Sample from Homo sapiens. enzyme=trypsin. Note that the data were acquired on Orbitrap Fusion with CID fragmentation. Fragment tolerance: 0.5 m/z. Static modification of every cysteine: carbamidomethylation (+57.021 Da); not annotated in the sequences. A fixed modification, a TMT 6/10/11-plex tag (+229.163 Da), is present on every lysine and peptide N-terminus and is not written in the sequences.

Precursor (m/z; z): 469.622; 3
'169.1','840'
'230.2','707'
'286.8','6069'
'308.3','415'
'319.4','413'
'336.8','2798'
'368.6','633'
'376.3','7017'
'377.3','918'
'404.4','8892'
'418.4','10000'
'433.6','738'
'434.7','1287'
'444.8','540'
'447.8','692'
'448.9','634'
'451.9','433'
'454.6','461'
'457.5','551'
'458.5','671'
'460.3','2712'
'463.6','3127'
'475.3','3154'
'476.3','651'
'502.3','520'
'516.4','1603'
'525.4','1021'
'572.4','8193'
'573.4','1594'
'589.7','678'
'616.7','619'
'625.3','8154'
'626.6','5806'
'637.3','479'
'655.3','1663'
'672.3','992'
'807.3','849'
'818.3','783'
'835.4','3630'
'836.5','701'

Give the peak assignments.
418.4 b6++, 572.4 y3, 376.3 y1, 286.8 y3++, 835.4 b6, 475.3 y2, 463.6 precursor-H2O+++, 336.8 b5++, 516.4 b8++, 573.4 y3 M+1, 672.3 b5, 377.3 y1 M+1, 836.5 b6 M+1, 476.3 y2 M+1, 502.3 y8-H2O++, 308.3 b4++

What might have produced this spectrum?
RAASGYPVK (0.99)

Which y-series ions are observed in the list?
y1, y2 and y3.